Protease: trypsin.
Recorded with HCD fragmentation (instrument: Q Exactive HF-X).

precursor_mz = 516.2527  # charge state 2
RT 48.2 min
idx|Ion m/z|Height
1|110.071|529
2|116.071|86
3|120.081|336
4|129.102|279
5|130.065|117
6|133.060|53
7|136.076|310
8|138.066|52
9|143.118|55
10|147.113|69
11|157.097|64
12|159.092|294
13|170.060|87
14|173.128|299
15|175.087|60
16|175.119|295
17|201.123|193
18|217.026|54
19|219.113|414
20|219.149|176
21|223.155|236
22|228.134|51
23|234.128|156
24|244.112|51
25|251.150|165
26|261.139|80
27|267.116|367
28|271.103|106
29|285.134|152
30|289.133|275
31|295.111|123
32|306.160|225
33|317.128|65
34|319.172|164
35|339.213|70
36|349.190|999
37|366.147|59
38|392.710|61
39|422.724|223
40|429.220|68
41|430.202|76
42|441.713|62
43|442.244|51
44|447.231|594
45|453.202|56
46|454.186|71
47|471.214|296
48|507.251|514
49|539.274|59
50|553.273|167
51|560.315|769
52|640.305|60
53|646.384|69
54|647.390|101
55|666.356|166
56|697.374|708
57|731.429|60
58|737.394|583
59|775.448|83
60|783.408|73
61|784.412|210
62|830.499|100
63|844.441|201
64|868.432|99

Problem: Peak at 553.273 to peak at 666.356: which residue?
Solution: They sit 113.083 apart, and that matches leucine or isoleucine (L/I) (residue mass 113.084).

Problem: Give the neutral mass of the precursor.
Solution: Multiplying (m/z − 1.00728) by 2 gives a neutral mass of 1030.491 Da.

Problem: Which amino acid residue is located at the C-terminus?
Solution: R, arginine.

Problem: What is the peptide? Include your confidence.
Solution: YMALSYQR - 99%

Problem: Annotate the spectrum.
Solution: 136.076 [immonium Y] | 175.119 [y1] | 267.116 [a2] | 295.111 [b2] | 366.147 [b3] | 507.251 [parent-H2O++] | 553.273 [y4] | 666.356 [y5] | 737.394 [y6] | 868.432 [y7]
Likely co-fragmented peptide: WFHIQGSR (2+), giving 319.172 [y3] | 447.231 [y4] | 471.214 [b3] | 560.315 [y5] | 697.374 [y6] | 844.441 [y7]